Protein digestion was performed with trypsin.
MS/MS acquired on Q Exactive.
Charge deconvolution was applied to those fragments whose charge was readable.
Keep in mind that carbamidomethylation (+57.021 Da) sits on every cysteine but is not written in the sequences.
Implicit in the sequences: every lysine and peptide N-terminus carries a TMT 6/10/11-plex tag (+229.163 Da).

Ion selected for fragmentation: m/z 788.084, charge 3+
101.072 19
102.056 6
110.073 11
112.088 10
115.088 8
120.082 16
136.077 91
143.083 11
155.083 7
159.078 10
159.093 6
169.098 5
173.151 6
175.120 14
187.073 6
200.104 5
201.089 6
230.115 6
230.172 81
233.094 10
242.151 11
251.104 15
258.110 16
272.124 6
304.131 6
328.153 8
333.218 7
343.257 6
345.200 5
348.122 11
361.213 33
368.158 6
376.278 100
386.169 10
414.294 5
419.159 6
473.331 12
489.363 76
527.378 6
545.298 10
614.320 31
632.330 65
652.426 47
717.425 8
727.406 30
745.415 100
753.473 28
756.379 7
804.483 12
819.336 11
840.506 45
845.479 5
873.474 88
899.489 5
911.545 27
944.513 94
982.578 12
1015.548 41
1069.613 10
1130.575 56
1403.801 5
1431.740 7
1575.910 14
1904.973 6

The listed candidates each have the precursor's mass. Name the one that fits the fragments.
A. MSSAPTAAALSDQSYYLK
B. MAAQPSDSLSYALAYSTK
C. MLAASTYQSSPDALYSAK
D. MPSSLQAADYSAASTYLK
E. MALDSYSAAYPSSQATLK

Answer: D
Matched b and y fragment ions: 4 for A, 6 for B, 2 for C, 17 for D and 3 for E.

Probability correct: 99%
Interpreted peaks:
m/z 745.415: b5+
m/z 376.278: y1+
m/z 944.513: b7+
m/z 136.077: imm Y
m/z 873.474: b6+
m/z 230.172: intact tag
m/z 489.363: y2+
m/z 632.330: b4+
m/z 1130.575: b9+
m/z 652.426: y3+
m/z 840.506: y5+
m/z 1015.548: b8+
m/z 361.213: b1+
m/z 614.320: b4-H2O+
m/z 727.406: b5-H2O+
m/z 753.473: y4+
m/z 911.545: y6+
m/z 101.072: imm Q
m/z 258.110: internal-AAD
m/z 251.104: internal-YS
m/z 982.578: y7+
m/z 242.151: internal-LQ
m/z 143.083: internal-AA
m/z 1069.613: y8+
m/z 386.169: internal-QAAD
m/z 233.094: internal-YS-H2O
m/z 545.298: b3+
m/z 159.078: internal-SA
m/z 717.425: a5+
m/z 115.088: internal-AA-CO
m/z 333.218: a1+
m/z 187.073: internal-AD
m/z 1904.973: y16+
m/z 230.115: internal-SAA
m/z 272.124: internal-PSS
m/z 200.104: internal-QA
m/z 845.479: a6+